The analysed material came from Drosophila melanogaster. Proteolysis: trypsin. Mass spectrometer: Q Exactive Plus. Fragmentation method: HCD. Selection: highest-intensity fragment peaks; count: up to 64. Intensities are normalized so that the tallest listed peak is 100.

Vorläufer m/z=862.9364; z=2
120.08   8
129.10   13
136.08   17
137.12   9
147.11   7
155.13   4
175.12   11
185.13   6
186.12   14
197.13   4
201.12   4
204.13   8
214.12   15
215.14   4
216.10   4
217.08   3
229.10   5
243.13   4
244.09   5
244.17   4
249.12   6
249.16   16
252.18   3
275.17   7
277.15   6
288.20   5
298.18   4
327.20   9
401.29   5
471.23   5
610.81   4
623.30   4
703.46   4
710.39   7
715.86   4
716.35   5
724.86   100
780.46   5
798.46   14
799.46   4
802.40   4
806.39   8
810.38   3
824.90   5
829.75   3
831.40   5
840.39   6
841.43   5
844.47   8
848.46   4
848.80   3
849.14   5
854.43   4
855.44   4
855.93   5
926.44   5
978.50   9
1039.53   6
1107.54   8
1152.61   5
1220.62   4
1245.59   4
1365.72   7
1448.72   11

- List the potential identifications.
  {"LYPMIEHMHANLAGK": "very high, 99%"}

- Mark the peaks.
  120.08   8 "?"
129.10   13 "y(1)-18"
136.08   17 "imm. Y"
137.12   9 "?"
147.11   7 "y(1)"
155.13   4 "?"
175.12   11 "?"
185.13   6 "internal LA"
186.12   14 "y(2)-18"
197.13   4 "?"
201.12   4 "?"
204.13   8 "y(2)"
214.12   15 "?"
215.14   4 "internal IE-28"
216.10   4 "?"
217.08   3 "?"
229.10   5 "internal PM"
243.13   4 "internal IE"
244.09   5 "?"
244.17   4 "?"
249.12   6 "?"
249.16   16 "a(2)"
252.18   3 "?"
275.17   7 "y(3)"
277.15   6 "b(2)"
288.20   5 "?"
298.18   4 "?"
327.20   9 "?"
401.29   5 "?"
471.23   5 "internal PMIE"
610.81   4 "y(11)^2"
623.30   4 "?"
703.46   4 "?"
710.39   7 "y(7)"
715.86   4 "y(13)-18^2"
716.35   5 "y(13)-17^2"
724.86   100 "y(13)^2"
780.46   5 "?"
798.46   14 "?"
799.46   4 "?"
802.40   4 "?"
806.39   8 "y(14)^2"
810.38   3 "?"
824.90   5 "?"
829.75   3 "?"
831.40   5 "?"
840.39   6 "?"
841.43   5 "y(8)"
844.47   8 "?"
848.46   4 "?"
848.80   3 "?"
849.14   5 "?"
854.43   4 "?"
855.44   4 "?"
855.93   5 "?"
926.44   5 "?"
978.50   9 "y(9)"
1039.53   6 "?"
1107.54   8 "y(10)"
1152.61   5 "?"
1220.62   4 "y(11)"
1245.59   4 "?"
1365.72   7 "?"
1448.72   11 "y(13)"